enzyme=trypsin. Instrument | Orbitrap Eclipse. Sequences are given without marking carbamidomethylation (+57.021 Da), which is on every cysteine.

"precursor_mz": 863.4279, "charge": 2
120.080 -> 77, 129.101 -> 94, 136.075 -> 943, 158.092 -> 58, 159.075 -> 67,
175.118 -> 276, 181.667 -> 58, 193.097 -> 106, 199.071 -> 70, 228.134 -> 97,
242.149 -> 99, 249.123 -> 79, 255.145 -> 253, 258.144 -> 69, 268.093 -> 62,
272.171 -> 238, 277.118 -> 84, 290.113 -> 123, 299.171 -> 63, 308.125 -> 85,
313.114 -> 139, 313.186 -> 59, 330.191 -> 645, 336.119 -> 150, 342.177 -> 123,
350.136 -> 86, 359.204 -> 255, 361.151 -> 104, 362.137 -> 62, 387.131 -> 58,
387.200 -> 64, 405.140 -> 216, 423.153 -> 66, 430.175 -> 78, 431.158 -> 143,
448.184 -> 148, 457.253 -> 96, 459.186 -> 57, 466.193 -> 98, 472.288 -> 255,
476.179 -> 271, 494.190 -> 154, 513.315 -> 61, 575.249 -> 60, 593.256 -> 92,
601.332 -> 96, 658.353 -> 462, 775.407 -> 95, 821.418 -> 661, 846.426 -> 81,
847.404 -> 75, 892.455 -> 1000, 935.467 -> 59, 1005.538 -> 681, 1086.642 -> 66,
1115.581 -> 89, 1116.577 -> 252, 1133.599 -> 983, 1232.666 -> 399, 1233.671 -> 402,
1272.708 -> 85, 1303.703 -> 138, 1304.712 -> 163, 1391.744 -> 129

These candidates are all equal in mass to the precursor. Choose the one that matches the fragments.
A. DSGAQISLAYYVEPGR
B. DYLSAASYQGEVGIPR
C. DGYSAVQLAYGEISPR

The peptide is DGYSAVQLAYGEISPR (C).

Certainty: high
Peak identities: y8 = 892.455 | y10 = 1133.599 | immonium Y = 136.075 | y9 = 1005.538 | y7 = 821.418 | y6 = 658.353 | y11 isotope = 1233.671 | y11 = 1232.666 | y1 = 175.118 | b5-H2O = 476.179 | y3 = 359.204 | y4 = 472.288 | y2-NH3 = 255.145 | y10-NH3 = 1116.577 | y2 = 272.171 | b4-H2O = 405.140 | y12 isotope = 1304.712 | b5 = 494.190 | b3 = 336.119 | y12 = 1303.703 | y3-NH3 = 342.177 | internal-QL = 242.149 | a5 = 466.193 | internal-VQ = 228.134 | y5 = 601.332 | b6 = 593.256 | y10-H2O = 1115.581 | internal-YGE = 350.136 | a3 = 308.125 | internal-SAV = 258.144 | internal-SA = 159.075 | b4 = 423.153 | internal-AVQ = 299.171 | b6-H2O = 575.249 | internal-QLA = 313.186 | y1-NH3 = 158.092